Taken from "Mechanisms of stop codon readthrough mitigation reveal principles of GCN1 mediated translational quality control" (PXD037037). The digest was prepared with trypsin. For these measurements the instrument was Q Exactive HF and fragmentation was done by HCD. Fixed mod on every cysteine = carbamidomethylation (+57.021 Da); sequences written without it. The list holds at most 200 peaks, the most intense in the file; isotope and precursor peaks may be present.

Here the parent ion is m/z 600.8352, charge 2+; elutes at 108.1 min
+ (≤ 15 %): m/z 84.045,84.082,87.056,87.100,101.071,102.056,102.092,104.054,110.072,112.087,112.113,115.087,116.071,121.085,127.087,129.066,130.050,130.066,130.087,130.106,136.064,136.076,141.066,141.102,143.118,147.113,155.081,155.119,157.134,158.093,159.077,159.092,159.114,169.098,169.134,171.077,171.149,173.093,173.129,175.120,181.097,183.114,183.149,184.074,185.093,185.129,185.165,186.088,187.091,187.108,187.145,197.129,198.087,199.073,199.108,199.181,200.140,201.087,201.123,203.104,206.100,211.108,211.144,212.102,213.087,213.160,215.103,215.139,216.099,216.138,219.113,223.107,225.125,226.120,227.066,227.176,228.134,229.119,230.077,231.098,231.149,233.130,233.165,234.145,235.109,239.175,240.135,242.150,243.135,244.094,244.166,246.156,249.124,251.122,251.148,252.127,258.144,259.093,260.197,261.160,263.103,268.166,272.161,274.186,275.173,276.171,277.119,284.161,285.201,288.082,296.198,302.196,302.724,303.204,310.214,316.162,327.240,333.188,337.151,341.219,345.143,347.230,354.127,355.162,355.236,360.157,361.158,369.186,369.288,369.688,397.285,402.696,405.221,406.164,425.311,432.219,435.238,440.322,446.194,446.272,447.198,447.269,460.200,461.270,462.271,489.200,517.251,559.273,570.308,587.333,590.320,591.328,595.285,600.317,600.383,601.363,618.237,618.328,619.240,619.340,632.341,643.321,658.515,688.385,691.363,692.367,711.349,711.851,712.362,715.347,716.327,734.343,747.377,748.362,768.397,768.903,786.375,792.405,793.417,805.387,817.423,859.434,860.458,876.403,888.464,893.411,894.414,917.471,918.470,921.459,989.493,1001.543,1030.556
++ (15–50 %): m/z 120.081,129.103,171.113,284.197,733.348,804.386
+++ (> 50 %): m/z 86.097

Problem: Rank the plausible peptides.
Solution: GLLLAN[Deamidated]GDLSAR [confident]

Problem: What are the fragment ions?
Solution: 175.120 y1, 246.156 y2, 333.188 y3, 446.272 y4, 733.348 y7, 804.386 y8, 402.696 y8++, 917.471 y9, 1030.556 y10, 171.113 b2, 284.197 b3, 397.285 b4, 158.093 y1-NH3, 316.162 y3-NH3, 716.327 y7-NH3, 786.375 y8-H2O, 143.118 a2, 369.288 a4, 141.066 int. SA-H2O, 157.134 int. LA-CO, 159.077 int. SA, 173.129 int. LS-CO, 183.114 int. LS-H2O, 185.129 int. LA, 199.181 int. LL-CO, 201.123 int. LS, 227.176 int. LL, 229.119 int. DL, 244.094 int. AN[Deamidated]G, 272.161 int. LSA, 288.082 int. N[Deamidated]GD, 86.097 imm(L/I), 112.087 imm(R-NH3), 87.100 imm(L/I) isotope, 285.201 b3 isotope, 805.387 y8 isotope, 918.470 y9 isotope

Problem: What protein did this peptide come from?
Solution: Carboxypeptidase (CELE_Y16B4A.2, K8ESM2, Caenorhabditis elegans), residues 209 to 220.